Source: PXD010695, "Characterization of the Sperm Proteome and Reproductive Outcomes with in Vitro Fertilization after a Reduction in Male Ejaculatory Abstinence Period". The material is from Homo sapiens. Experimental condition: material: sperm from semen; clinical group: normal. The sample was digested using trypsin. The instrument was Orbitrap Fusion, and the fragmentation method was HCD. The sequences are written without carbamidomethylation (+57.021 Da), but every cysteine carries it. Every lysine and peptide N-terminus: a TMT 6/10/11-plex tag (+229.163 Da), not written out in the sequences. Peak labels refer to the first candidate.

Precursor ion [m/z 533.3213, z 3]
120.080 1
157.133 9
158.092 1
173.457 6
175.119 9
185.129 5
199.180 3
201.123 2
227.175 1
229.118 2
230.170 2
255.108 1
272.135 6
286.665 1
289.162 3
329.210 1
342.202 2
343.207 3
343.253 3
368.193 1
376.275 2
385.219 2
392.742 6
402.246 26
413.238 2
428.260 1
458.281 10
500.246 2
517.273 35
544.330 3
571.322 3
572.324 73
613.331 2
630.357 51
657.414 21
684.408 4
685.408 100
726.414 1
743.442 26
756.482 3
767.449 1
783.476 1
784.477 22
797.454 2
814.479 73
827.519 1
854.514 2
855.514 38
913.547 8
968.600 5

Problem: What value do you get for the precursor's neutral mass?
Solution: Taking the proton mass 1.00728 off the m/z and then multiplying by 3 gives 1596.942 Da.

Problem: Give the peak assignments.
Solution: b4 at 685.408; b3 at 572.324; y7 at 814.479; y5 at 630.357; b6 at 855.514; y4 at 517.273; y6 at 743.442; y3 at 402.246; b5 at 784.477; a4 at 657.414; b2 at 458.281; internal-AI-CO at 157.133; y1 at 175.119; y8 at 913.547; y2-NH3 at 272.135; b7 at 968.600; internal-AI at 185.129; a3 at 544.330; y2 at 289.162; internal-IL-CO at 199.180; b1 at 343.253; a5 at 756.482; y4-NH3 at 500.246; internal-AILD at 413.238; y3-NH3 at 385.219; internal-LD at 229.118; internal-ILD at 342.202; y5-NH3 at 613.331; y7-NH3 at 797.454; internal-LD-CO at 201.123; cleaved tag at 230.170; y1-NH3 at 158.092; a6 at 827.519; y6-NH3 at 726.414; b5-NH3 at 767.449; internal-IL at 227.175

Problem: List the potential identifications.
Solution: LDNLVAILDINR, 0.99